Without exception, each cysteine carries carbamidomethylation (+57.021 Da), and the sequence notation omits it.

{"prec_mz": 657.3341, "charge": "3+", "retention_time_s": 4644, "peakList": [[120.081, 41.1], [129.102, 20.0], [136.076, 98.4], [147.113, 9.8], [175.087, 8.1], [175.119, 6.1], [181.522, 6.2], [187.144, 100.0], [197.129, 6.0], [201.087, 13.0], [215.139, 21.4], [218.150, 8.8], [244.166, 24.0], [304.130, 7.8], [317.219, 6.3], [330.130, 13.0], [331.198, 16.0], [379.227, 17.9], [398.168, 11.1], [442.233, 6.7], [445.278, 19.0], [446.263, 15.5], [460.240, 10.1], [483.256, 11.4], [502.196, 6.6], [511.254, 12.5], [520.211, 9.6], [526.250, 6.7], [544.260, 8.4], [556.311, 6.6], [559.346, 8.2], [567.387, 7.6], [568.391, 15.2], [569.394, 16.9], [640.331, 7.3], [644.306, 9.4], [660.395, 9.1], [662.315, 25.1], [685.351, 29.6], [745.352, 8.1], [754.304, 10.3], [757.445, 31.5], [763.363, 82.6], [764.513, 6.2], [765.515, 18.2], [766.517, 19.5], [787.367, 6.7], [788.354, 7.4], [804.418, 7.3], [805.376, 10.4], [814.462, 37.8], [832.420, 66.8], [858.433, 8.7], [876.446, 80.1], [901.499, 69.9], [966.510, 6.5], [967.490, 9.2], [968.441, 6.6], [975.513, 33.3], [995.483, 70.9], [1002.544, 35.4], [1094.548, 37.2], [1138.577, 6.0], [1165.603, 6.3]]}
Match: KAQVEEFYVITW[+15.9949]ESPK (confidence 90%)
Formula: C92H136N20O28 | Calculated monoisotopic mass: 1968.9833 Da | Mass error: -1.4 ppm | Intensity explained: 61% | Bond coverage: 11 of 15 | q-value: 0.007 | Protein: Photosystem I reaction center subunit II, chloroplastic (KIW84_046436, A0A9D4XR09) | Observed mass: 1968.980 Da | Residues whose order the peaks leave open: K1-E5
Fragment assignments: {"imm(F)": 120.08, "y(1)-H2O": 129.10, "imm(Y)": 136.08, "y(1)": 147.11, "internal-IT-CO": 187.14, "internal-IT-H2O": 197.13, "internal-IT": 215.14, "y(2)": 244.17, "internal-TW[+15.9949]": 304.13, "y(3)": 331.20, "y(4)-H2O": 442.23, "y(4)": 460.24, "b(5)": 556.31, "y(5)-H2O": 644.31, "y(5)": 662.32, "b(6)": 685.35, "y(6)-H2O": 745.35, "y(6)": 763.36, "b(7)": 832.42, "y(7)-H2O": 858.43, "y(7)": 876.45, "a(8)": 967.49, "y(8)": 975.51, "b(8)": 995.48, "b(9)": 1094.55, "y(9)": 1138.58}

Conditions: Sample organism: Lathyrus oleraceus. Sample conditions: material: chloroplast membrane fraction; extract: sucrose gradient membrane fraction, in-gel tryptic digest. For digestion, trypsin was used. Tandem mass spectra were obtained on Orbitrap Eclipse.